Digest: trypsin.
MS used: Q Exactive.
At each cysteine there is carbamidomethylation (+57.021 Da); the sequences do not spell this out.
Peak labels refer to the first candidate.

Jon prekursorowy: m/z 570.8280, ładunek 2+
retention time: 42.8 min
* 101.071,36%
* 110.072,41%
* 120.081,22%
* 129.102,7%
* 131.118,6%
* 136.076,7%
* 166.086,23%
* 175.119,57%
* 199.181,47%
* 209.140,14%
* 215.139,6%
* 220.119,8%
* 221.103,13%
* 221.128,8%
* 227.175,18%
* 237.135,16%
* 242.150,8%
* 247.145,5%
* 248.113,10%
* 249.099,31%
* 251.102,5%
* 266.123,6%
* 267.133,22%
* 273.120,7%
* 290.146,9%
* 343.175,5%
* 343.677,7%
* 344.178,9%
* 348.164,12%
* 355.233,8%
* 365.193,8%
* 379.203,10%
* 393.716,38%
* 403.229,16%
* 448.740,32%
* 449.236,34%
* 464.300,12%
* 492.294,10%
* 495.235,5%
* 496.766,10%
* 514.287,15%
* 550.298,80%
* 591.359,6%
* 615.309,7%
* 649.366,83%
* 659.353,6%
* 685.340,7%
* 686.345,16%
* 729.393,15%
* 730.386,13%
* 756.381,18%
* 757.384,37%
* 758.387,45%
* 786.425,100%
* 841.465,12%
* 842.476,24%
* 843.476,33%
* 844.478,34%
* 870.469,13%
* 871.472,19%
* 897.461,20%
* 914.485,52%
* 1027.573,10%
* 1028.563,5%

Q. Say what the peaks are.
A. immonium Q = 101.071, immonium H = 110.072, immonium F = 120.081, y1 = 175.119, a2 = 199.181, int. HV-CO = 209.140, b2 = 227.175, int. HV = 237.135, int. LQ = 242.150, int. VF = 247.145, int. QH = 266.123, y2-NH3 = 273.120, y2 = 290.146, b3 = 355.233, int. QHV = 365.193, y6^2 = 393.716, y3 = 403.229, y7-H2O^2 = 448.740, y7-NH3^2 = 449.236, a4 = 464.300, b4 = 492.294, y8^2 = 514.287, y4 = 550.298, b5 = 591.359, y5 = 649.366, y6 = 786.425, y7-NH3 = 897.461, y7 = 914.485, y8 = 1027.573

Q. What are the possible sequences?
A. ILQHVFIDR 99%

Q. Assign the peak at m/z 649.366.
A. Peak at m/z 649.366, assigned y5: the last 5 residues (VFIDR), charge 1+.

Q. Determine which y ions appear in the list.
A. y1, y2, y3, y4, y5, y6, y7 and y8.

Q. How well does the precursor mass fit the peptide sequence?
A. The mass error is -3.2 ppm, as the calculated m/z is 570.8298.